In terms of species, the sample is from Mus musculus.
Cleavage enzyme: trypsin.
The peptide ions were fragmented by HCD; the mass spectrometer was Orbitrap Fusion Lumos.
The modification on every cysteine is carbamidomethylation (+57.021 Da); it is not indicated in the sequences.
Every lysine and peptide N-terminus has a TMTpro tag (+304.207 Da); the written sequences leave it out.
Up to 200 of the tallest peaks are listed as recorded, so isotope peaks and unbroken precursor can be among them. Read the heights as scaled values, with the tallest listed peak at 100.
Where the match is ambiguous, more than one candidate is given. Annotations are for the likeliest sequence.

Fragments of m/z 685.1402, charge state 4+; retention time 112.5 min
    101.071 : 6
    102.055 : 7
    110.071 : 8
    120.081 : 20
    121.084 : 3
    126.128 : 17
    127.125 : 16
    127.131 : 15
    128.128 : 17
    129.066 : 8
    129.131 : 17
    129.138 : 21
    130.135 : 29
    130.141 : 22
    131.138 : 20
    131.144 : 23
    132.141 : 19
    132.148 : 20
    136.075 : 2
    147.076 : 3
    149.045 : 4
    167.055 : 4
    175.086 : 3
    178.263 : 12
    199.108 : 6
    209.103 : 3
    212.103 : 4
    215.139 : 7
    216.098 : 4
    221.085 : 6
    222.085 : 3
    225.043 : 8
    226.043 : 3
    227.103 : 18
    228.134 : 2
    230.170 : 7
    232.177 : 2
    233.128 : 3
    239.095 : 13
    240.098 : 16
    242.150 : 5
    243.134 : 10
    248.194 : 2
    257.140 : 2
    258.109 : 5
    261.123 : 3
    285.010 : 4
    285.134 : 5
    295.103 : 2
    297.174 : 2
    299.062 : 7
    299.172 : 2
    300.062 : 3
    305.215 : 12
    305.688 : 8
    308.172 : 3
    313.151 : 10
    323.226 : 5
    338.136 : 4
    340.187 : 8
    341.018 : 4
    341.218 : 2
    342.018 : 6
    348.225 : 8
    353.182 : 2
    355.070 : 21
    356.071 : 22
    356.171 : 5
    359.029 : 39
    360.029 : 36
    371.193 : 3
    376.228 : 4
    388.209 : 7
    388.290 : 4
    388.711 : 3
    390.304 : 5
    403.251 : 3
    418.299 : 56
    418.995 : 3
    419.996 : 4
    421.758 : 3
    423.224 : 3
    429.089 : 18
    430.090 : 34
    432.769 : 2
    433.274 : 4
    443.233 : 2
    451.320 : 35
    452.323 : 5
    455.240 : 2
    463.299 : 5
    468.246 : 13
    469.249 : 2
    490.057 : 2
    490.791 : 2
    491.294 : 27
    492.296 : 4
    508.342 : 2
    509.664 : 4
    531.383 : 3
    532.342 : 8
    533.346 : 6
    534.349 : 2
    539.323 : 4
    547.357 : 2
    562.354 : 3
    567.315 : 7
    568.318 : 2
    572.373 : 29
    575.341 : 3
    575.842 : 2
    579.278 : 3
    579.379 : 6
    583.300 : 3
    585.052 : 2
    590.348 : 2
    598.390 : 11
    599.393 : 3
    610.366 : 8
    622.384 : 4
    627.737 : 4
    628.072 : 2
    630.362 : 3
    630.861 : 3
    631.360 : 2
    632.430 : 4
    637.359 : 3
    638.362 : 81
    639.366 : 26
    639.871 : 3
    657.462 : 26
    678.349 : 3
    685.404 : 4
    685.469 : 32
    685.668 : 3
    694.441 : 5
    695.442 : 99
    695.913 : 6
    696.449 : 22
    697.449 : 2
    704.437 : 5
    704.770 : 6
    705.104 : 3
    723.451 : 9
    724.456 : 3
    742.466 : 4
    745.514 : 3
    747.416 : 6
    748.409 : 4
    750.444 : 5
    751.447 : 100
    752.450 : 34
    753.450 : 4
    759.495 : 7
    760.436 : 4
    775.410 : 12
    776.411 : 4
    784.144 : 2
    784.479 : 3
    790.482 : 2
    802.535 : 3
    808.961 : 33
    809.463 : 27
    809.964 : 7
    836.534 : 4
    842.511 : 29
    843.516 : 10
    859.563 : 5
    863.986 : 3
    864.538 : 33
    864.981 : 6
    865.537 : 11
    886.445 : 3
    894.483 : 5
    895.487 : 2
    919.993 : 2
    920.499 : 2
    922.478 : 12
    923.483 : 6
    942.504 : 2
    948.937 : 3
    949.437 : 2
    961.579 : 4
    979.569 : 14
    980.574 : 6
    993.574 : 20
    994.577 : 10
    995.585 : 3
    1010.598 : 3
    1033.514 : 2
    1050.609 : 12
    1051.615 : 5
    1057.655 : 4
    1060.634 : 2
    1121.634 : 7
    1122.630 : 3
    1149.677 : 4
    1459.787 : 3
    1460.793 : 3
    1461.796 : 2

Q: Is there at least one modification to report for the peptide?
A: No, none to report.

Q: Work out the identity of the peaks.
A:
y(1) +K	451.320
y(2) +F	598.390
y(3) +P	695.442
y(3)^2	348.225
y(4) +F	842.511
y(4)^2	421.758
y(5) +H	979.569
y(6) +A	1050.609
y(7) +V	1149.677
y(7)^2	575.341
y(9)^2 +IQ	695.913
y(10)^2 +E	760.436
y(11)^2 +P	808.961
b(1) +W	491.294
b(2) +F	638.362
b(3) +L	751.447
b(4) +L	864.538
b(5) +E	993.574
b(6) +Q	1121.634
y(12)-H2O^2	863.986
a(1)	463.299
a(2)	610.366
a(3)	723.451
a(4)	836.534
internal-PE-CO	199.108
internal-AH	209.103
internal-LE-CO	215.139
internal-PE	227.103
internal-QV	228.134
internal-EQ-H2O	240.098
internal-IQ	242.150
internal-LE	243.134
internal-HF-CO	257.140
internal-EQ	258.109
internal-HF	285.134
internal-QVA	299.172
internal-VAH	308.172
internal-PEI	340.187
internal-IQV	341.218
internal-LEQ-H2O	353.182
internal-AHF	356.171
internal-LEQ	371.193
internal-VAHF	455.240
internal-LEQP	468.246
internal-PEIQV	567.315
immonium Q	101.071
immonium E	102.055
immonium H	110.071
immonium F	120.081
intact tag	305.215
reporter ion	126.128
reporter ion	127.125
reporter ion	127.131
reporter ion	128.128
reporter ion	129.131
reporter ion	129.138
reporter ion	130.135
reporter ion	130.141
reporter ion	131.138
reporter ion	131.144
reporter ion	132.141
reporter ion	132.148
immonium F+i	121.084
y(1)+i	452.323
internal-LEQP+i	469.249
b(1)+i	492.296
internal-PEIQV+i	568.318
y(7)^2+i	575.842
y(2)+i	599.393
b(2)+i	639.366
y(3)+i	696.449
y(3)+2i	697.449
a(3)+i	724.456
b(3)+i	752.450
b(3)+2i	753.450
y(11)^2+i	809.463
y(11)^2+2i	809.964
y(4)+i	843.516
b(4)+i	865.537
y(5)+i	980.574
b(5)+i	994.577
b(5)+2i	995.585
y(6)+i	1051.615
b(6)+i	1122.630

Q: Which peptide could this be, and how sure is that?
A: WFLLEQPEIQVAHFPFK
Chance of being right: 0.99

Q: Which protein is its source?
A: Alpha-2-antiplasmin (Serpinf2, Q61247), residues 277 to 293.

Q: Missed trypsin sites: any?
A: Zero.